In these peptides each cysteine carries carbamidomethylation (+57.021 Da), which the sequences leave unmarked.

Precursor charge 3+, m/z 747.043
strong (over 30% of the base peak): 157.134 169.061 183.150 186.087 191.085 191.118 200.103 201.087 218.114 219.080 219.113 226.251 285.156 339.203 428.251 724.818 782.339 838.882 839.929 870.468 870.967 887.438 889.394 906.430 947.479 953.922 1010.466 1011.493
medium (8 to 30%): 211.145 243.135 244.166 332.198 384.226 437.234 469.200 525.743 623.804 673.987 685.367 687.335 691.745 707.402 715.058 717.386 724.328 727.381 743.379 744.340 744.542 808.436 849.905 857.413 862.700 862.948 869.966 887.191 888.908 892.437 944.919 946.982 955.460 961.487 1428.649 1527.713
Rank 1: GQVVDGDNGIVYTHQDIPIQA, probability 0.90
Modifications: none | Formula: C97H151N27O34 | Theoretical neutral mass: 2238.0917 Da | Matched intensity: 28% | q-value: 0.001 | Observed mass: 2238.107 Da | Order not shown by the fragments: G1-Q2, D5-I10, V11-I17, P18-I19, Q20-A21
What each peak is: 169.061: b2-NH3, 186.087: b2, 200.103: y2-H2O, 201.087: y2-NH3, 218.114: y2, 285.156: b3, 339.203: PIQ internal, 384.226: b4, 428.251: y4, 906.430: b17++, 955.460: b10, 1011.493: b19++

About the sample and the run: Species: Arabidopsis thaliana. Experimental condition: strain: Col-0; genotype: wild type; material: shoot; treatment: abscisic acid (ABA); dose: 50 µM; time: 90 min; extract: phosphopeptide enrichment (HAMMOC). The digestion used trypsin. Instrument: Q Exactive, HCD.